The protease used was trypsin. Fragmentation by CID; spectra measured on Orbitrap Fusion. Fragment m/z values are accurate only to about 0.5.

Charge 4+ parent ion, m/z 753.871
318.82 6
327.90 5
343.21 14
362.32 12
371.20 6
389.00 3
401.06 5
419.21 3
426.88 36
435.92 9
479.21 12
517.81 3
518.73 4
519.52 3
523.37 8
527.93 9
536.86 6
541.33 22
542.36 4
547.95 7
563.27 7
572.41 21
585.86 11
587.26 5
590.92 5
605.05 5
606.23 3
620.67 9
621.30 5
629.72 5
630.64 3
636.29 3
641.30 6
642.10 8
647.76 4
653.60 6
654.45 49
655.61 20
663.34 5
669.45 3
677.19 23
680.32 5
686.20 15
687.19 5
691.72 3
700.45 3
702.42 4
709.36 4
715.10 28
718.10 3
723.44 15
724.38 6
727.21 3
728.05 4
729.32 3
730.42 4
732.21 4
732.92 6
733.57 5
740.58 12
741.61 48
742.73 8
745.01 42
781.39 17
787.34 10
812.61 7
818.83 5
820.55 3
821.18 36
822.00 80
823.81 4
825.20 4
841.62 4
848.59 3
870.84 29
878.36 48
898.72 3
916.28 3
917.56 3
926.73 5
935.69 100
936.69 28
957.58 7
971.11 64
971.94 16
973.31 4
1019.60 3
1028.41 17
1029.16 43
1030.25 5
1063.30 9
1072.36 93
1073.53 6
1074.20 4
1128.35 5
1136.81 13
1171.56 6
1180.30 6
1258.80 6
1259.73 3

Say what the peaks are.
{"y12++": 677.19, "y14++ +C(cam)E": 821.18, "y15++ +L": 878.36, "y15+++": 585.86, "y16++ +D": 935.69, "y17++ +A": 971.11, "y18++ +D": 1028.41, "y18+++": 686.20, "y19+++ +S": 715.10, "y20++ +E": 1136.81, "y21+++ +S": 787.34, "b1 +(tmt)-L": 343.21, "b3 +PT": 541.33, "b4 +L": 654.45, "b6++ +SE": 435.92, "b7 +S": 957.58, "b9++ +DA": 572.41, "b3-H2O": 523.37, "b5-H2O": 723.44, "y13++ or b5": 741.61, "y19++ or b8": 1072.36, "b3 isotope": 542.36, "b4 isotope": 655.61, "b5-H2O isotope": 724.38}

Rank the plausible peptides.
(tmt)-LPTLSESDADLC(cam)EATFADGEHIHVR
Posterior probability: 99%

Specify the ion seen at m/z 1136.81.
The peak at m/z 1136.81 comes from y20++, that is, the last 20 residues (ESDADLCEATFADGEHIHVR), charge 2+.

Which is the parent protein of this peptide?
Uridine kinase (PAPYR_9417, A0ABQ8UFN3), residues 8 to 32.

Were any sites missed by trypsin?
No.